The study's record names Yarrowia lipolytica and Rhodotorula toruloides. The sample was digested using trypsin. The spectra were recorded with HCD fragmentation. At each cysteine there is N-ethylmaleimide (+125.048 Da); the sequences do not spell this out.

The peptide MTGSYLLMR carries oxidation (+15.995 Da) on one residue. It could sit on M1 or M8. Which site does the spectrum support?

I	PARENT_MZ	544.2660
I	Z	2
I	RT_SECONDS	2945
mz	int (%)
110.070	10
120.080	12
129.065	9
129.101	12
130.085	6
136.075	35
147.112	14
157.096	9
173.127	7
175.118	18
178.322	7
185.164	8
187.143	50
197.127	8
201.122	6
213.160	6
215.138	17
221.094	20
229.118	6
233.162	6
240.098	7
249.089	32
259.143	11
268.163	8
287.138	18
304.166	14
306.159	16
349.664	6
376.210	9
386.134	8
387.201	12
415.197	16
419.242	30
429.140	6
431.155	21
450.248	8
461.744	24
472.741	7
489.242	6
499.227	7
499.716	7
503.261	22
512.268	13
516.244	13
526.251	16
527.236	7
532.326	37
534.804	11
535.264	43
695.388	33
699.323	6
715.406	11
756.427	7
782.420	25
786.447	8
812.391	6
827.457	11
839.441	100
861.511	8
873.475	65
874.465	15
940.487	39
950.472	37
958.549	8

Modification site M1, peptide M(ox)TGSYLLMR. Placement on M1 fits y4+ at 532.326, y7+ at 839.441 and y8+ at 940.487; placement on M8 does not.

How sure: 0.99
Matched peaks: 175.118: y1+, 306.159: y2+, 419.242: y3+, 532.326: y4+, 695.388: y5+, 782.420: y6+, 839.441: y7+, 940.487: y8+, 249.089: b2+, 461.744: y8-H2O++, 221.094: a2+, 512.268: precursor-CH4SO++, 535.264: precursor-H2O++, 136.075: imm. Y